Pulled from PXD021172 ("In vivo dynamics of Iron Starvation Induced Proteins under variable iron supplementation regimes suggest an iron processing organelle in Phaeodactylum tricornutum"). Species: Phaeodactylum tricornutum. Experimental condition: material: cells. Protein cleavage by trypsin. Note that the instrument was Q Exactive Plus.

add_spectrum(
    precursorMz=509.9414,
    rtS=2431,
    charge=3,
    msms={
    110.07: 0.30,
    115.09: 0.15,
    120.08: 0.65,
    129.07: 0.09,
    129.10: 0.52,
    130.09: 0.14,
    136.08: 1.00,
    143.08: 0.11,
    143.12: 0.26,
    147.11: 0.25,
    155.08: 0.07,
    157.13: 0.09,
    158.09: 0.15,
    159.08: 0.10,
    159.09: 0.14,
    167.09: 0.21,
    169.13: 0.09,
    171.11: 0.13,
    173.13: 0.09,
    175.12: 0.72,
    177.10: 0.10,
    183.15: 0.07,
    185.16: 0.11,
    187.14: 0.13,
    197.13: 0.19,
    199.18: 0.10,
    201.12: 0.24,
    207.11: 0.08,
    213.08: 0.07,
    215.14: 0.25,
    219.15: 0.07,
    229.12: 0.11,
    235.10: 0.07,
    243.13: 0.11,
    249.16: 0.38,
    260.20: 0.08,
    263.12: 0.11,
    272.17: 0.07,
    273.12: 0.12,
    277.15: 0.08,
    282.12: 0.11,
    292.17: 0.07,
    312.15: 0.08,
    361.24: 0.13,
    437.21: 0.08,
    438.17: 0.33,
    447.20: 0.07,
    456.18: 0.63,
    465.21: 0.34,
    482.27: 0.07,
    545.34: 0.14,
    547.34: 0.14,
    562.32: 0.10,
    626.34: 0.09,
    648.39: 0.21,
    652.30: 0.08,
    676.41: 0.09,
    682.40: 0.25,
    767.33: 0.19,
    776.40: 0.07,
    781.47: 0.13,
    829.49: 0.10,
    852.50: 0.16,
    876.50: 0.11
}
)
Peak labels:
y1+	147.11
y2+	260.20
y3+	361.24
y5+	547.34
y6+	648.39
y8+	876.50
b2+	282.12
b4+	456.18
b6+	652.30
b7+	767.33
y1-H2O+	129.10
y1-NH3+	130.09
b4-H2O+	438.17
a1+	167.09
internal PVD	312.15
immonium H	110.07
Peptide call: (+57.02)-HSSSPVDLTSVTLK
Assignment confidence: uncertain
Not ruled out: H(+57.02)SSSPVDLTSVTLK [outside chance]
Same sequence; the site is what is uncertain.